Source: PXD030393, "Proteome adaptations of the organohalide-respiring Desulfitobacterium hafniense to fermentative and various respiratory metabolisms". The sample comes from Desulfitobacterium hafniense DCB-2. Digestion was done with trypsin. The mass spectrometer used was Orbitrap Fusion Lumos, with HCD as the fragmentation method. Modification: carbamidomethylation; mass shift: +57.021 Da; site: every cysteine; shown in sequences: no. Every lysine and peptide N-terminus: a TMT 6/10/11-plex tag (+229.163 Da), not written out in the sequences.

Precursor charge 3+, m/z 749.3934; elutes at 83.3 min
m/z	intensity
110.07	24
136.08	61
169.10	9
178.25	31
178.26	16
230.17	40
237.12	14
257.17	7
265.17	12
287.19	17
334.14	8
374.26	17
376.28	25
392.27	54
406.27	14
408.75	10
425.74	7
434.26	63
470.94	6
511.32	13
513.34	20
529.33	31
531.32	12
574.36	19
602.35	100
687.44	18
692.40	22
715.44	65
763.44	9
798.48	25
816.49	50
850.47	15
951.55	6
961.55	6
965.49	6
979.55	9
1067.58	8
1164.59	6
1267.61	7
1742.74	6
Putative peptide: GFPAITYSTNDSAYH(ox)K
Posterior probability: 75%
Competing matches: none in contention
Fragment annotation: {"110.07": "Imm-H", "136.08": "Imm-Y", "169.10": "internal-PA", "230.17": "tag ion", "265.17": "y2 2+", "287.19": "b1", "376.28": "y1", "406.27": "a2", "425.74": "y5 2+", "434.26": "b2", "511.32": "y2-H2O", "529.33": "y2", "531.32": "b3", "574.36": "a4", "602.35": "b4", "687.44": "a5", "692.40": "y3", "715.44": "b5", "763.44": "y4", "798.48": "b6-H2O", "816.49": "b6", "850.47": "y5", "951.55": "a7", "961.55": "b7-H2O", "965.49": "y6", "979.55": "b7", "1267.61": "y9"}